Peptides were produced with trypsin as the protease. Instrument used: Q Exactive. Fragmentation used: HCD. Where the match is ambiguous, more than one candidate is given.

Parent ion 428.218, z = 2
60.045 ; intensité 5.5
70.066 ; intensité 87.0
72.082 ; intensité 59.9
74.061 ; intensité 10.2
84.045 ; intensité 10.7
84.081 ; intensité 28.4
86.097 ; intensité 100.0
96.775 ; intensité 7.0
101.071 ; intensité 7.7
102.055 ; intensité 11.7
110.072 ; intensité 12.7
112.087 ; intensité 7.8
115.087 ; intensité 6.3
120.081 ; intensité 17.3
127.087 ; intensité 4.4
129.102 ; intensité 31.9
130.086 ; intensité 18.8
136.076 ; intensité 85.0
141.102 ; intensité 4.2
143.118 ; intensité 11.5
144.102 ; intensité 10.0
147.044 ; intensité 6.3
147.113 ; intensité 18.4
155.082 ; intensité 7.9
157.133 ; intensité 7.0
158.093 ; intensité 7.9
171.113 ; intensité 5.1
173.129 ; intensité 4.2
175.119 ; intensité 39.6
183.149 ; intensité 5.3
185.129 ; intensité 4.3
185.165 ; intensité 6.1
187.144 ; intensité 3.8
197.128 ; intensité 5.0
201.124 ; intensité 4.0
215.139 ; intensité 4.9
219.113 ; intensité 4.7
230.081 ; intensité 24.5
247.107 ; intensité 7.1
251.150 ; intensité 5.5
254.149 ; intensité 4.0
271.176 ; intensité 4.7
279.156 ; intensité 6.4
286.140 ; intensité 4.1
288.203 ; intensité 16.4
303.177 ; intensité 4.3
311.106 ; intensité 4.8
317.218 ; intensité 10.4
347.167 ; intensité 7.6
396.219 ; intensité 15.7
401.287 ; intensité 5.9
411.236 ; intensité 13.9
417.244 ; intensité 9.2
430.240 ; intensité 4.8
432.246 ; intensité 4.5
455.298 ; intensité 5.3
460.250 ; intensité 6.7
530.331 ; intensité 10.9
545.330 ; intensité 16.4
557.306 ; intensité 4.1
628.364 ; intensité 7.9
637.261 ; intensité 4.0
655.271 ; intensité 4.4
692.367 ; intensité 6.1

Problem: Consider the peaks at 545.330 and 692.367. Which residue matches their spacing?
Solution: A gap of 147.037 fits methionine (M) with oxidation, residue mass 147.035.

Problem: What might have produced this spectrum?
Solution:
  YM(ox)LDGLK (prob. 98%)

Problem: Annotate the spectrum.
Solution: 86.10 = imm. L/I | 136.08 = imm. Y | 129.10 = y1-18 | 84.08 = imm. K-17 | 130.09 = y1-17 | 147.11 = y1 | 545.33 = y5 | 396.22 = prec-64(2+) | 317.22 = y3 | 628.36 = y6-64 | 247.11 = b2-64 | 692.37 = y6 | 311.11 = b2 | 432.25 = y4 | 286.14 = LDG internal

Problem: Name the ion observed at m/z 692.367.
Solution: You are looking at y6 at m/z 692.367, which corresponds to the last 6 residues (MLDGLK), charge 1+.

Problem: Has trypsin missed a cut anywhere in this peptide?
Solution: It has none.

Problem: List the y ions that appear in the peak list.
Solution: y1, y3, y4, y5 and y6.